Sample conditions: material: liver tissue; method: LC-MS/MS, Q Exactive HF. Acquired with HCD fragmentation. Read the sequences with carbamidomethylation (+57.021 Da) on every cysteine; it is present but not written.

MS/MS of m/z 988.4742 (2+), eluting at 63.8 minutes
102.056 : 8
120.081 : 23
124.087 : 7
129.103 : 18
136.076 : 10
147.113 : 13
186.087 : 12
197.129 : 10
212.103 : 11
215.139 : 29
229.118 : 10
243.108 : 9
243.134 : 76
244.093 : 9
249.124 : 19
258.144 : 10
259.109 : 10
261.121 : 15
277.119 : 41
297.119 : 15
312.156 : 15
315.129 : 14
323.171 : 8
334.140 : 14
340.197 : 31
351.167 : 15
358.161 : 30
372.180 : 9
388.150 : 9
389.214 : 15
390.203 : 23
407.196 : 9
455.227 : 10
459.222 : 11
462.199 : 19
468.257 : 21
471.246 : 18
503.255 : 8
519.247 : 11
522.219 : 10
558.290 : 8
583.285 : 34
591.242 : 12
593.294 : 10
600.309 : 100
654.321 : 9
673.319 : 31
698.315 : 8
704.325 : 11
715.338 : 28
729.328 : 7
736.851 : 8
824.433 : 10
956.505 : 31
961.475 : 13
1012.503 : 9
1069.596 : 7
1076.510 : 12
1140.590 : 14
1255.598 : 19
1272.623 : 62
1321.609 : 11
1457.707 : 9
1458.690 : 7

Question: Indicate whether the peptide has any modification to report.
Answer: No, nothing to report.

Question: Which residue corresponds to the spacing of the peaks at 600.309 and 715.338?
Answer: The observed gap, 115.029, agrees with the residue mass of aspartate (D), 115.027.

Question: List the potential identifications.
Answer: IEFEGQPVDFVDPNKQN 99%

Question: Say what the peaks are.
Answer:
261.121: y2
389.214: y3
503.255: y4
600.309: y5
715.338: y6
961.475: y8
1076.510: y9
1272.623: y11
1457.707: y13
243.134: b2
390.203: b3
519.247: b4
704.325: b6
243.108: y2-H2O
244.093: y2-NH3
583.285: y5-NH3
698.315: y6-NH3
1255.598: y11-NH3
215.139: a2
186.087: internal-GQ
197.129: internal-PV
212.103: internal-PN
249.124: internal-EF-CO
259.109: internal-EF-H2O
277.119: internal-EF
297.119: internal-EGQ-H2O
312.156: internal-PVD
315.129: internal-EGQ
334.140: internal-FEG
340.197: internal-PNK
455.227: internal-DPNK
459.222: internal-PVDF
462.199: internal-FEGQ
468.257: internal-PNKQ
558.290: internal-PVDFV
673.319: internal-PVDFVD
102.056: E immonium
120.081: F immonium

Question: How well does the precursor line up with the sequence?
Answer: +0.8 ppm, based on a calculated m/z of 988.4734.

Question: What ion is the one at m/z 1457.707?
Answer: Ion y13 is the peak at m/z 1457.707: the last 13 residues (GQPVDFVDPNKQN), charge 1+.